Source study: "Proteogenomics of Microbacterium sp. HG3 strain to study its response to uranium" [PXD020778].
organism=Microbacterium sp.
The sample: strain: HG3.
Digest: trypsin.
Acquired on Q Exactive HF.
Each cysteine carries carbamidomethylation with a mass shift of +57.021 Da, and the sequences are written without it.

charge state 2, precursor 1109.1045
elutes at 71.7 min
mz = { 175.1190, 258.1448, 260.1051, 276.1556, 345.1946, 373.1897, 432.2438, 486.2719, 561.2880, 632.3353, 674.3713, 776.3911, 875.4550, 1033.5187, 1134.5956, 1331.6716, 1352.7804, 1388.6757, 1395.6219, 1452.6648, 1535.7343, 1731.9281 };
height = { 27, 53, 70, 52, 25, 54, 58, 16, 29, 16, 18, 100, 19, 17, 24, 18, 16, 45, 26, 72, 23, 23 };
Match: MGAIISYEPNRVIVIEGVEK (0.90)
Mods: none | Chemical formula: C99H165N25O30S | Calculated mass: 2216.1875 Da | Share of listed intensity explained: 54% | Bond coverage: 9 of 19 | From protein: UDP-N-acetylglucosamine 1-carboxyvinyltransferase (murA, A0ACD4B1I0) | Precursor neutral mass: 2216.194 Da
Peaks accounted for: {"y2-H2O+": 258.1448, "b3+": 260.1051, "y2+": 276.1556, "a4+": 345.1946, "b4+": 373.1897, "y4+": 432.2438, "b5+": 486.2719, "y5+": 561.2880, "y6+": 674.3713, "b12+": 1331.6716, "y12+": 1352.7804, "y15+": 1731.9281}
Likely also present: GGGLSDMFGGGM[+15.9949]TSAVGSSGLAER [z=2] - y1+ 175.1190, y6+ 632.3353, y8+ 776.3911, y9+ 875.4550, y11+ 1033.5187, y16+ 1452.6648